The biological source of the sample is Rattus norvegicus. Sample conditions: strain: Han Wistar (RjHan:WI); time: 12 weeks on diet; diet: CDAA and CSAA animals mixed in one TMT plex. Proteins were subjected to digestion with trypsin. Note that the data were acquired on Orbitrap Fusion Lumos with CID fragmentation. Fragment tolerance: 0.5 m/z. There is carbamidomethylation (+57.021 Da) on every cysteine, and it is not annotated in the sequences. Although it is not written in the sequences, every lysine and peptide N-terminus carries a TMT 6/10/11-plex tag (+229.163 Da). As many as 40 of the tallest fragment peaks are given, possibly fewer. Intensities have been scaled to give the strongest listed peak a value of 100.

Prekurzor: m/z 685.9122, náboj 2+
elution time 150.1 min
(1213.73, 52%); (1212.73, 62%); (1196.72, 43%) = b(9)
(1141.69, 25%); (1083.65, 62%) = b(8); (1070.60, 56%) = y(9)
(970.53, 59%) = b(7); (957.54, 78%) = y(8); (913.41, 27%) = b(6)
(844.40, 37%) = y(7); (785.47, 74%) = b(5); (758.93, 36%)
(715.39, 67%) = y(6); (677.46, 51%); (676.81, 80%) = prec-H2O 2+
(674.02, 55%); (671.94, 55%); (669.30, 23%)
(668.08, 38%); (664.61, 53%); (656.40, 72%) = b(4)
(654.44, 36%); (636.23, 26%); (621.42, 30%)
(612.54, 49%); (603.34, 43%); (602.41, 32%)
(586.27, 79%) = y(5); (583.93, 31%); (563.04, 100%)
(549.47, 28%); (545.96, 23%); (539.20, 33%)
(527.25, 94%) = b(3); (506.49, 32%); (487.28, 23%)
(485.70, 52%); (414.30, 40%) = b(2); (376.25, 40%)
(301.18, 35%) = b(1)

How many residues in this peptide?
10 residues in total.

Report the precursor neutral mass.
1369.810 Da, where the mass equals 2 times (m/z − 1.00728).

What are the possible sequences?
ALLEEQGLIR, 99%

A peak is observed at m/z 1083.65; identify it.
What appears at m/z 1083.65 is b(8), namely the first 8 residues (ALLEEQGL), charge 1+.

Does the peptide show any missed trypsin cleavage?
Zero missed sites.